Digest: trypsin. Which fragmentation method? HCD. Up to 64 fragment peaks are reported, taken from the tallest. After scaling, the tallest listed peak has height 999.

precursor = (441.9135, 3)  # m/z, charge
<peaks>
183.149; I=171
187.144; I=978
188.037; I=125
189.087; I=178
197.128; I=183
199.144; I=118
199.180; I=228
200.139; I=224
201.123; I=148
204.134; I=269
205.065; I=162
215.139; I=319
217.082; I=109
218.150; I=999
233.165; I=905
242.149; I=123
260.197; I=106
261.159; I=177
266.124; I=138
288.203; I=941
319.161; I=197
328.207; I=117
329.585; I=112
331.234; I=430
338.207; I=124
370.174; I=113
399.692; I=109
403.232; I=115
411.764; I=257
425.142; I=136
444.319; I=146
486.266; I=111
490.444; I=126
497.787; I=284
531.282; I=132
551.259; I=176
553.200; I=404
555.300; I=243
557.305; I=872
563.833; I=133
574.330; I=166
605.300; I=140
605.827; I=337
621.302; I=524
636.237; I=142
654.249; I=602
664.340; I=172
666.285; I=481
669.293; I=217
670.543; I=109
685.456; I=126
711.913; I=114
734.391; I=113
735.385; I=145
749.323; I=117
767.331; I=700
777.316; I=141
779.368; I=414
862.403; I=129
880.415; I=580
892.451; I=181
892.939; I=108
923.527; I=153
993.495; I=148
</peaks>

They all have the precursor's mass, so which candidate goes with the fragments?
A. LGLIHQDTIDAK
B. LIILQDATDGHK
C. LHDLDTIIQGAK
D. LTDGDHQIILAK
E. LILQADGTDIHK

Pick D, LTDGDHQIILAK. Number of matched b and y ions: 2 for A, 1 for B, 3 for C, 12 for D and 1 for E.

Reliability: almost certain, 99%
Peak annotations: 187.144 a2; 197.128 b2-H2O; 200.139 y2-H2O; 201.123 y2-NH3; 215.139 b2; 218.150 y2; 331.234 y3; 411.764 y7(2+); 425.142 internal DGDH; 444.319 y4; 497.787 y9(2+); 555.300 y10(2+); 605.827 y11(2+); 685.456 y6; 749.323 b7-H2O; 767.331 b7; 862.403 b8-H2O; 880.415 b8; 993.495 b9